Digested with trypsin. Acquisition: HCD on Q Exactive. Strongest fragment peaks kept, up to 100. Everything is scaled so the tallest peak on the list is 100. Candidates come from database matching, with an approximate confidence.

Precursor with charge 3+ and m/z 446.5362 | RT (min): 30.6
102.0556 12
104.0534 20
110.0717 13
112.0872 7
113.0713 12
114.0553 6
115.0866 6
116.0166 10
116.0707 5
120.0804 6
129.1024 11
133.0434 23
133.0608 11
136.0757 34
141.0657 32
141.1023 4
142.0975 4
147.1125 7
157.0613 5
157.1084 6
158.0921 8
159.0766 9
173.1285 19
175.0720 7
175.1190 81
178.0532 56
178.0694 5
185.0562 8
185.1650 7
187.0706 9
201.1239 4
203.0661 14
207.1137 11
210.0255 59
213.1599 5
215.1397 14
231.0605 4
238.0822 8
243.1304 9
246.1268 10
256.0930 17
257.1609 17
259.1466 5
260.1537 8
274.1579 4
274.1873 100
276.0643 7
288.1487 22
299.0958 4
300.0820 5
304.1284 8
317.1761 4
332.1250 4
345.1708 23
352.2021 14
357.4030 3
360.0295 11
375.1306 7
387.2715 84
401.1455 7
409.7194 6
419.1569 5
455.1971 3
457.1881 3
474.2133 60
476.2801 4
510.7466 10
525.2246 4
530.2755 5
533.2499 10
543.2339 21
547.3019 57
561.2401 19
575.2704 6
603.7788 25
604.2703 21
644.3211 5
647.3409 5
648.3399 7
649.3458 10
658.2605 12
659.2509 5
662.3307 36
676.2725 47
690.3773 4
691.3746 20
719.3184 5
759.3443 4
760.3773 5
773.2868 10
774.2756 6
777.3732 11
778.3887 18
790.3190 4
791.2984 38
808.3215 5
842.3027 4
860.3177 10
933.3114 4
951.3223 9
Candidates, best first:
* RMGESDDC[+57.0215]IVR	99%
Mods: carbamidomethylation on C8; Molecular formula: C51H88N18O20S2; Error: +0.3 ppm; Share of listed intensity explained: 57%; Precursor neutral mass: 1336.587 Da; Residues the ladder does not order: R1-M2
Assigned peaks: 175.1190 y1; 274.1873 y2; 387.2715 y3; 547.3019 y4; 274.1579 y4++; 662.3307 y5; 288.1487 b2; 345.1708 b3; 474.2133 b4; 561.2401 b5; 676.2725 b6; 791.2984 b7; 951.3223 b8; 157.1084 y1-H2O; 158.0921 y1-NH3; 257.1609 y2-NH3; 530.2755 y4-NH3; 644.3211 y5-H2O; 759.3443 y6-H2O; 457.1881 b4-NH3; 543.2339 b5-H2O; 658.2605 b6-H2O; 659.2509 b6-NH3; 773.2868 b7-H2O; 774.2756 b7-NH3; 933.3114 b8-H2O; 260.1537 a2; 317.1761 a3; 533.2499 a5; 159.0766 GE-CO internal; 175.0720 SD-CO internal; 185.0562 SD-H2O internal; 185.1650 IV-CO internal; 187.0706 GE internal; 203.0661 SD internal; 213.1599 IV internal; 231.0605 DD internal; 276.0643 DC[+57.0215] internal; 102.0556 imm(E); 104.0534 imm(M); 112.0872 imm(R-NH3); 133.0434 imm(C(cam))